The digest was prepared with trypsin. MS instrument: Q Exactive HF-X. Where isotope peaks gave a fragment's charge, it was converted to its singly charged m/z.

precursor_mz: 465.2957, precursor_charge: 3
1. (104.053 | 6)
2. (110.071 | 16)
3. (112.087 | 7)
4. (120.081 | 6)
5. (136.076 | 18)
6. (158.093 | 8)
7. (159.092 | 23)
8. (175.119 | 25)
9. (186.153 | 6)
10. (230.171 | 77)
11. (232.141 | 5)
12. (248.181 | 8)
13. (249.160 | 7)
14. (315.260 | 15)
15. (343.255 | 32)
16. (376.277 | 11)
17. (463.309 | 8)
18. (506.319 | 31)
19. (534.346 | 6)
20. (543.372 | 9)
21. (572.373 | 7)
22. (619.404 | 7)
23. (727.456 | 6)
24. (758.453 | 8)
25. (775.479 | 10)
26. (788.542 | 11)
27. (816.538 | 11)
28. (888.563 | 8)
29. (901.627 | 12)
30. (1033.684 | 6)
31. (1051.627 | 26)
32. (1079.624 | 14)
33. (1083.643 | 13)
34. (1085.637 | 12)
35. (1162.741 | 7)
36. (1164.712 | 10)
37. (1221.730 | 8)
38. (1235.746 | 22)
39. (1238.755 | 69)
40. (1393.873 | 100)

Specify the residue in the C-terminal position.
Arginine, symbol R.

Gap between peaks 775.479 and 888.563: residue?
Observed difference: 113.084. Matching residue: leucine or isoleucine (L/I). Residue mass: 113.084.

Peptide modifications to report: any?
Yes, this peptide has a TMT 6/10/11-plex tag on the N-terminus and a TMT 6/10/11-plex tag on K5.

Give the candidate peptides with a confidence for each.
1. [+229.1629]-IYIWK[+229.1629]GR, 99%

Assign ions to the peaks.
175.119 y1, 232.141 y2, 775.479 y4, 888.563 y5, 1051.627 y6, 343.255 b1, 506.319 b2, 619.404 b3, 1162.741 b5, 158.093 y1-NH3, 572.373 y3-NH3, 758.453 y4-NH3, 315.260 a1, 1393.873 p, 112.087 Imm-R-NH3, 136.076 Imm-Y, 159.092 Imm-W, 230.171 tag ion

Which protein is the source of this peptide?
Macrophage-capping protein (CAPG, P40121), residues 293 to 299.